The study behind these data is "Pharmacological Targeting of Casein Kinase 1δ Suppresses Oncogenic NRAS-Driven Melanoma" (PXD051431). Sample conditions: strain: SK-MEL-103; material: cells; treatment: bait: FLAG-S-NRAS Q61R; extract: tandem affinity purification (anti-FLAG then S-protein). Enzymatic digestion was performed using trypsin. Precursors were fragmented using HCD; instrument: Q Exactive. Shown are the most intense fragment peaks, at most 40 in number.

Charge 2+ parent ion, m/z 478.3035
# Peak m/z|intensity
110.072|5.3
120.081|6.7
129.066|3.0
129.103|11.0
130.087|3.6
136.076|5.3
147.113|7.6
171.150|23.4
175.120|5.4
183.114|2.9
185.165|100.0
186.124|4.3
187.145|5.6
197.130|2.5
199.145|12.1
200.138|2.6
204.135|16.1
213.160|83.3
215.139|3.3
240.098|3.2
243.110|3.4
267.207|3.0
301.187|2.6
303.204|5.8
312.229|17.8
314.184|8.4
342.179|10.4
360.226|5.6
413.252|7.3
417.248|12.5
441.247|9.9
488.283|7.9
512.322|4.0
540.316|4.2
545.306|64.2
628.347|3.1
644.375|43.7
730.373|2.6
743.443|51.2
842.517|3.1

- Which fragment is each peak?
  185.165 a2; 213.160 b2; 545.306 y7; 743.443 y9; 644.375 y8; 171.150 VV-CO internal; 312.229 b3; 204.135 y2; 417.248 y5; 199.145 VV internal; 129.103 y1-H2O; 488.283 y6; 147.113 y1; 303.204 y3; 360.226 y4; 186.124 y2-H2O; 130.087 y1-NH3; 243.110 GAGG internal; 842.517 y10; 129.066 GA internal

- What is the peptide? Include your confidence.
  LVVVGAGGVGK
P(correct): 0.99
Alternative assignments: none found